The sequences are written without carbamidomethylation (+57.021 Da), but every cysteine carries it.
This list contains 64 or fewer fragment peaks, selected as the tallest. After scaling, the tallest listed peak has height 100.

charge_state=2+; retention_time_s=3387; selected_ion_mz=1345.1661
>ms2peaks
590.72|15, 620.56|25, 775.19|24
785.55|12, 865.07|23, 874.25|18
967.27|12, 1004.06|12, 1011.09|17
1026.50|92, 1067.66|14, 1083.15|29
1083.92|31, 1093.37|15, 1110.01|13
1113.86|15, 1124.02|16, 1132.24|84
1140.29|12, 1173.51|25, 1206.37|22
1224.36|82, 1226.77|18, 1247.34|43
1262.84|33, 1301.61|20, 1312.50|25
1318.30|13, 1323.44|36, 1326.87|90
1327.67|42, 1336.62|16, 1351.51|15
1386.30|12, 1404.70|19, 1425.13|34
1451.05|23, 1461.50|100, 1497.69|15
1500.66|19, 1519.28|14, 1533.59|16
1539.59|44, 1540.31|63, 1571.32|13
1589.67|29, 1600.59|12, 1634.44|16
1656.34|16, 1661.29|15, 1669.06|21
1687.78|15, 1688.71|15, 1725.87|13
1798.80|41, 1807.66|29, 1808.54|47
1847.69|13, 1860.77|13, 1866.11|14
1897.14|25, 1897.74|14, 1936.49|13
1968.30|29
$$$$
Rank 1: QLPALDDEFAKDVDEEVASLDELK
How sure: firm
Mods: none; Calculated mass: 2688.3018 Da; Mass error: +5.9 ppm; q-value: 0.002; Neutral mass: 2688.318 Da
Ions assigned: y7 (775.19); y8 (874.25); y18(2+) (1026.50); y19(2+) (1083.92); b20(2+) (1093.37); y10 (1132.24); y20(2+) (1140.29); y22(2+) (1224.36); y11 (1247.34); y13 (1461.50); b14-H2O (1539.59); y14 (1589.67); y16 (1807.66); b17-NH3 (1897.74)

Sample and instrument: In terms of species, the sample is from Trichococcus patagoniensis. Sample conditions: strain: DSM 18806T; material: cells; treatment: growth at 30 °C; extract: French press lysate, in-gel tryptic digest; fraction: gel slice b. Protein cleavage by trypsin. The spectra come from LTQ Orbitrap, and fragmentation was by CID. Fragment m/z values are accurate only to about 0.5.